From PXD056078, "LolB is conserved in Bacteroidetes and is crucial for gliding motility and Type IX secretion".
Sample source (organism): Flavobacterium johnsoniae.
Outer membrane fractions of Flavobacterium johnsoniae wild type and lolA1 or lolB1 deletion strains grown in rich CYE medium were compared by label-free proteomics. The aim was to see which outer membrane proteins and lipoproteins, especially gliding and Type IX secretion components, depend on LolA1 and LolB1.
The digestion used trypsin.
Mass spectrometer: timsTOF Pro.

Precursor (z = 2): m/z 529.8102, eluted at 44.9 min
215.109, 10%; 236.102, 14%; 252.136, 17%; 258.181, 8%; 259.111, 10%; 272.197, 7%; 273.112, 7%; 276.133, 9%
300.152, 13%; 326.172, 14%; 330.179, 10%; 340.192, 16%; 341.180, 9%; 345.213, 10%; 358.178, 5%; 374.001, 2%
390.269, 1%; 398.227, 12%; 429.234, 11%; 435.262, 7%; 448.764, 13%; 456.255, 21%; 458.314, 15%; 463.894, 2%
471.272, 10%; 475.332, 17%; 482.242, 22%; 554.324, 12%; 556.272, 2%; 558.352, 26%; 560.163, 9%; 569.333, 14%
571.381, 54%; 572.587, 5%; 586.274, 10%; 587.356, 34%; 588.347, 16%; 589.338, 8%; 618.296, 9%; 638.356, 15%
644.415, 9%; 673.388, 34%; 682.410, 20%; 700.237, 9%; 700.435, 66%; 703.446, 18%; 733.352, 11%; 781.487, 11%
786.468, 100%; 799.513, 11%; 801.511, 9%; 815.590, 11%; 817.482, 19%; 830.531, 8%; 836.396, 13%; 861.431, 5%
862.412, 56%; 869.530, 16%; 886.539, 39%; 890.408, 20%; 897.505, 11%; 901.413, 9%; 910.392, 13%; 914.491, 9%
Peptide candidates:
* ATSVLELLGR (almost certain, 99%)
Modifications: none
Chemical formula: C46H83N13O15
Monoisotopic mass: 1057.6132 Da
Explained intensity: 21%
Bond coverage: 5 of 9
Species: Flavobacterium johnsoniae
Residues the ladder does not order: A1-T2, L7-R10
Fragment assignments:
458.314  y4
587.356  y5
700.435  y6
799.513  y7
886.539  y8
569.333  y5-H2O
781.487  y7-H2O
869.530  y8-NH3
435.262  y8-NH3++
341.180  b4-H2O